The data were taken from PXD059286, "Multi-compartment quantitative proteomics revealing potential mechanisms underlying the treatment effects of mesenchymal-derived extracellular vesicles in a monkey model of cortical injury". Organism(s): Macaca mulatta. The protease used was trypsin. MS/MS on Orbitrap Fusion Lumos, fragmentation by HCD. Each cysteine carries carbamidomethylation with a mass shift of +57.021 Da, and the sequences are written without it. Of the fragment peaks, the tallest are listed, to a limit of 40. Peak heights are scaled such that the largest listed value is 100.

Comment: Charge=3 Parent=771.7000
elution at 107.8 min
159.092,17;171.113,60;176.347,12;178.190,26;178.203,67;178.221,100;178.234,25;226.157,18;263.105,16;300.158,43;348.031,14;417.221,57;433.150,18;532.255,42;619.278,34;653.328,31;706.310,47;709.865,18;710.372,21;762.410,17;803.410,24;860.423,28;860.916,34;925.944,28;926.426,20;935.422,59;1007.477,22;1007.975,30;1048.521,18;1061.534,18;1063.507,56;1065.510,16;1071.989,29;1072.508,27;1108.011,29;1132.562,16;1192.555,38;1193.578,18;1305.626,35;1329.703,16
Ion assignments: 159.092 (Imm-W), 171.113 (b2), 300.158 (b3), 417.221 (y4), 532.255 (y5), 619.278 (y6), 653.328 (y12++), 706.310 (y7), 709.865 (y13++), 710.372 (y13++ iso1), 860.423 (y15++), 925.944 (y16++), 935.422 (y9), 1007.477 (y17++), 1007.975 (y17++ iso1), 1063.507 (y10), 1071.989 (y18++), 1192.555 (y11), 1305.626 (y12)
Leading candidate: VAEYMDWILEKTQSSDGNAR
Estimated probability: 0.99
Mass error: +1.7 ppm
Matched intensity: 56%
Neutral mass: 2312.078 Da